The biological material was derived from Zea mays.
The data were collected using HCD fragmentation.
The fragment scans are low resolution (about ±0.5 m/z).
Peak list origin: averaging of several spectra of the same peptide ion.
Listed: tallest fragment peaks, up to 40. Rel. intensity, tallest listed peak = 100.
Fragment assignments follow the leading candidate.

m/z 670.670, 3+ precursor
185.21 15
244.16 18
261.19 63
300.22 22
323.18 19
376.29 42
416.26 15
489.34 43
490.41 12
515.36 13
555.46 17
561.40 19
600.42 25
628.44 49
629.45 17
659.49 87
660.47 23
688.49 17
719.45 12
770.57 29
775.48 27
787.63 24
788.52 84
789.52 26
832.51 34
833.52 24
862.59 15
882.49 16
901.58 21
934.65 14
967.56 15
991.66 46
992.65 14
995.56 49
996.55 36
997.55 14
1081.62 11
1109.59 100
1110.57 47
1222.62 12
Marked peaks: 261.19 [y2] | 376.29 [y3] | 489.34 [y4] | 659.49 [y6] | 788.52 [y7] | 901.58 [y8] | 628.44 [b5] | 775.48 [b6] | 832.51 [b7] | 995.56 [b8] | 1109.59 [b9] | 555.46 [b9²⁺] | 1222.62 [b10] | 244.16 [y2-NH3] | 770.57 [y7-H2O] | 600.42 [a5] | 490.41 [y4 M+1] | 629.45 [b5 M+1] | 660.47 [y6 M+1] | 789.52 [y7 M+1] | 833.52 [b7 M+1] | 996.55 [b8 M+1] | 1110.57 [b9 M+1]
Top hit: IYDHVFGYNIEVALDNK
Certainty: very high
Modified residues: none | Matched intensity: 75% | Order not fixed by the main ion series: I1-V5, V12-A13, N16-K17